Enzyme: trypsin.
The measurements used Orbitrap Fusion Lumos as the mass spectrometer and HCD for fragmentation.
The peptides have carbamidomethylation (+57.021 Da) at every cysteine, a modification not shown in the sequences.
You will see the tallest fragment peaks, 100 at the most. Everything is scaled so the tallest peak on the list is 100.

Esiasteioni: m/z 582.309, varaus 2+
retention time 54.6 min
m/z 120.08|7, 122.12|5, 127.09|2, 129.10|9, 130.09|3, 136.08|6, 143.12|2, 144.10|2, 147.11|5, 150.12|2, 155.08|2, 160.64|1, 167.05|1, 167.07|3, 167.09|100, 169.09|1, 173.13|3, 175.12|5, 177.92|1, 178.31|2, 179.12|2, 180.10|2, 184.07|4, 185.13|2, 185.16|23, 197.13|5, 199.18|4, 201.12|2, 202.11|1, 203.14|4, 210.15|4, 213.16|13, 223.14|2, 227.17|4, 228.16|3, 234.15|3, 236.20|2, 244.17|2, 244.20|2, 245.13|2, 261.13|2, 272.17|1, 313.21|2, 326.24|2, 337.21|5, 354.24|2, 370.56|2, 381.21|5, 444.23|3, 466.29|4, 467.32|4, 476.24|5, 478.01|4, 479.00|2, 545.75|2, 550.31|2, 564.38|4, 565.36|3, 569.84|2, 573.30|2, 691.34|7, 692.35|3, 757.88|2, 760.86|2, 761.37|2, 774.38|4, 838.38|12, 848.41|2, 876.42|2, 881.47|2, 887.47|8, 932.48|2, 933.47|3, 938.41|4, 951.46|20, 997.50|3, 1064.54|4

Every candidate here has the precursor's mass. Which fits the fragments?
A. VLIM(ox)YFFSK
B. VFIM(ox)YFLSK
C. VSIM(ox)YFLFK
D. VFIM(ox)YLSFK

A, which is VLIM(ox)YFFSK.

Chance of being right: 0.99
Ions assigned:
| m/z | ion |
|---|---|
| 120.08 | imm(F) |
| 129.10 | y1-H2O |
| 130.09 | y1-NH3 |
| 136.08 | imm(Y) |
| 147.11 | y1 |
| 185.16 | a2 |
| 213.16 | b2 |
| 234.15 | y2 |
| 326.24 | b3 |
| 381.21 | y3 |
| 444.23 | y7-CH4SO 2+ |
| 476.24 | y7 2+ |
| 550.31 | p-CH4SO 2+ |
| 573.30 | p-H2O 2+ |
| 691.34 | y5 |
| 774.38 | y6-CH4SO |
| 838.38 | y6 |
| 887.47 | y7-CH4SO |
| 951.46 | y7 |
| 1064.54 | y8 |